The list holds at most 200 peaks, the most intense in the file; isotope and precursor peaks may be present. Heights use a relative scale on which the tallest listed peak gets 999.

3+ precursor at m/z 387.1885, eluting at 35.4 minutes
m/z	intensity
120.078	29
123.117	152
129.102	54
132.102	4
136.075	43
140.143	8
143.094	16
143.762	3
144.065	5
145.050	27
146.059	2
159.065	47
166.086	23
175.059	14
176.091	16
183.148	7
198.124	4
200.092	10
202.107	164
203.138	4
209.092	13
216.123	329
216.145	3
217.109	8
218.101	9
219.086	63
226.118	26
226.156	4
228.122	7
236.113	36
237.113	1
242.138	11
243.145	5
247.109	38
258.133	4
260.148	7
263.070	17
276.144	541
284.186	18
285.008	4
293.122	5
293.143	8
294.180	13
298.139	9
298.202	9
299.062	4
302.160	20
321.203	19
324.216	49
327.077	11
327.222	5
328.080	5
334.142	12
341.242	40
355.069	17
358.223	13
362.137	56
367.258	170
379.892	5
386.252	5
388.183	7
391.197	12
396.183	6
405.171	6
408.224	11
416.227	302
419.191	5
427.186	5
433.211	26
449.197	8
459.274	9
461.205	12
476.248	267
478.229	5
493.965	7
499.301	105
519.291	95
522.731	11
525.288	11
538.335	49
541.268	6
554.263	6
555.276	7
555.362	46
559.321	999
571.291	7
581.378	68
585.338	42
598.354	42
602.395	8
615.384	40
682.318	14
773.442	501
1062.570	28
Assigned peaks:
y_1	166.086
y_2	294.180
y_3	408.224
y_4	571.291
b_2	247.109
b_3	362.137
b_4	461.205
y_3-17	391.197
y_4-17	554.263
y_5-17	682.318
b_3-64	298.139
a_3	334.142
a_4	433.211
imm. F	120.078
imm. Y	136.075
Candidates, best first:
1) VM(ox)DVQYNKF | very likely, 90%
Modifications: oxidation on M2
Molecular formula: C52H78N12O16S
Calculated mass: 1158.5379 Da
Precursor error: +4.9 ppm
Explained intensity: 6%
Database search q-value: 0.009
Source protein: MHC class II transactivator (CIITA, P33076)
Residues: 1076-1084

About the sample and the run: The origin of the sample is Homo sapiens. Conditions of this sample: strain: C1R.B*35:01; material: B-lymphoblastoid cells; genotype: transfected with HLA-B*35:01; treatment: uninfected; extract: HLA class I peptides immunopurified with W6/32 antibody; fraction: pool 7. The peptides were not produced by a protease digestion step. The instrument used was Q Exactive.